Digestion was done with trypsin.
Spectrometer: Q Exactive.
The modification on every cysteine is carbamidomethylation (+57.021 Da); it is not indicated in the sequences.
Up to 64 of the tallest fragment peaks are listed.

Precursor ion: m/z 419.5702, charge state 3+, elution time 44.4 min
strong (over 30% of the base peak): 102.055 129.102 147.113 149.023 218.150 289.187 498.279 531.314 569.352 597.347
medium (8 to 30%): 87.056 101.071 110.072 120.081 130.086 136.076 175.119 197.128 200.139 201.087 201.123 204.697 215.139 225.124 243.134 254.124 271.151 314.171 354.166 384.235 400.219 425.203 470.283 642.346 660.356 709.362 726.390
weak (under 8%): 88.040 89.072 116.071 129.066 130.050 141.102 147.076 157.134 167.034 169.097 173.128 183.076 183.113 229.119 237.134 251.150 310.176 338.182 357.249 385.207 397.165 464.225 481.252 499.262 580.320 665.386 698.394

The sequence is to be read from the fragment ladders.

Neutral mass 1255.689 Da (precursor m/z 419.5702, 3+).

Series: y; read from: C-terminus; start: water plus a proton (19.018):
y1 147.113: +128.095 = K
y2 218.150: +71.037 = A
y3 289.187: +71.037 = A
y5 531.314: +242.127 = a gap (could be E + L/I, or K + N, in either order)
y6 660.356: +129.042 = E
From the last y ion to the intact peptide (MH+): 596.34 = an unresolved gap

Reading from the N-terminal end, the b series starts at a proton (1.007):
b2 271.151: +270.144 = a gap (could be N + R, in either order)
b3 384.235: +113.084 = L/I
b4 498.279: +114.044 = N
b5 597.347: +99.068 = V
b6 726.390: +129.043 = E

These singly charged ions give only part of the sequence: (270.144 Da)LNVE(242.127 Da)AAK. L = Leu or Ile.

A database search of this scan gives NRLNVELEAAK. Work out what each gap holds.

Gap 270.144 -> NR (270.144)
Gap 242.127 -> LE (242.127)
The peptide's calculated mass is 1255.688 Da.

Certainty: secure
What each peak is: 147.113: y1 | 218.150: y2 | 289.187: y3 | 531.314: y5 | 660.356: y6 | 271.151: b2 | 384.235: b3 | 498.279: b4 | 597.347: b5 | 726.390: b6 | 129.102: y1-H2O | 130.086: y1-NH3 | 200.139: y2-H2O | 201.123: y2-NH3 | 400.219: y4-H2O | 642.346: y6-H2O | 254.124: b2-NH3 | 481.252: b4-NH3 | 580.320: b5-NH3 | 709.362: b6-NH3 | 87.056: a1 | 470.283: a4 | 569.352: a5 | 698.394: a6 | 183.076: EA-H2O internal | 201.087: EA internal | 215.139: EL-CO internal | 225.124: EL-H2O internal | 229.119: VE internal | 243.134: EL internal | 314.171: LEA internal | 385.207: LEAA internal | 102.055: imm E